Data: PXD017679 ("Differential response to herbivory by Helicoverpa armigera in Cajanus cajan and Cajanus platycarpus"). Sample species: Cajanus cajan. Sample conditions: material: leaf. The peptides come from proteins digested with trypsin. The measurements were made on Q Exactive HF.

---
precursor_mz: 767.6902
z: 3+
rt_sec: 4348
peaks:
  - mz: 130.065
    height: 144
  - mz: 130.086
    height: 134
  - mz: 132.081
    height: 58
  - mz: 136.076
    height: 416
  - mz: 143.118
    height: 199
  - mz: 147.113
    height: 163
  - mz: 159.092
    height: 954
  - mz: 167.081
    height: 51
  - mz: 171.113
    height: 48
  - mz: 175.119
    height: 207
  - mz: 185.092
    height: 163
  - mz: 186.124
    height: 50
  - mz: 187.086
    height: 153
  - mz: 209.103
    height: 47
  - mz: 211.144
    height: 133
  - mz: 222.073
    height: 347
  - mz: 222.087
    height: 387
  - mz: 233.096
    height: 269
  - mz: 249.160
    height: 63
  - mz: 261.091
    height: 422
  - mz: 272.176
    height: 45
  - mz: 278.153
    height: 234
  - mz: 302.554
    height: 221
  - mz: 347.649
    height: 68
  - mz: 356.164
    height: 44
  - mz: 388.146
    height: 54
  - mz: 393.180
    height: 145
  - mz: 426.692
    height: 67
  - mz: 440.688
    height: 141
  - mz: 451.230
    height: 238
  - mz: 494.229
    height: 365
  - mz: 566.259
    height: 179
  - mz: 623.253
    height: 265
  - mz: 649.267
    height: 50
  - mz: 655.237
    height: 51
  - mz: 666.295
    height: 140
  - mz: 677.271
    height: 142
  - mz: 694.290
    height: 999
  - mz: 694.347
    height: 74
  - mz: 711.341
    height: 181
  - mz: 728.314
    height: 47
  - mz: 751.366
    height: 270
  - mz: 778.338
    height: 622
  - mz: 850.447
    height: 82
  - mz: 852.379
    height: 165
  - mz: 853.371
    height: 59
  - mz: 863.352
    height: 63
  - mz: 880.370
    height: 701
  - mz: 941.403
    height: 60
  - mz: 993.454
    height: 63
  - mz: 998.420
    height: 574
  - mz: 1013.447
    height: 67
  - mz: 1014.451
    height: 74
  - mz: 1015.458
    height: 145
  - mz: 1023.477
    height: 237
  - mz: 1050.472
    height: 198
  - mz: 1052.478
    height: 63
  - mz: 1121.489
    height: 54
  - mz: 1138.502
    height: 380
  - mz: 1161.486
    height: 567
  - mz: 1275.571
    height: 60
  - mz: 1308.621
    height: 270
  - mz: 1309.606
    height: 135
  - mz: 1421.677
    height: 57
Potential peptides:
1. HANGENAWIGIDGNTGSITDMK	confident
Mods: none
Chemical formula: C96H149N29O35S
Calculated mass: 2300.0492 Da
Explained intensity: 48%
Bonds covered: 14 of 21
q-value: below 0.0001
Protein match: T-complex protein 1 subunit gamma (KK1_036320, A0A151RIB7)
Organism: Cajanus cajan
Peak identities: 147.113 [y1]; 278.153 [y2]; 393.180 [y3]; 494.229 [y4]; 694.347 [y6]; 751.366 [y7]; 1023.477 [y10]; 1138.502 [y11]; 1308.621 [y13]; 209.103 [b2]; 623.253 [b6]; 694.290 [b7]; 347.649 [b7^2]; 880.370 [b8]; 440.688 [b8^2]; 993.454 [b9]; 1050.472 [b10]; 130.086 [y1-NH3]; 666.295 [a7]; 852.379 [a8]; 143.118 [IG-CO internal]; 171.113 [IG internal]; 388.146 [DGNT internal]; 159.092 [imm. W]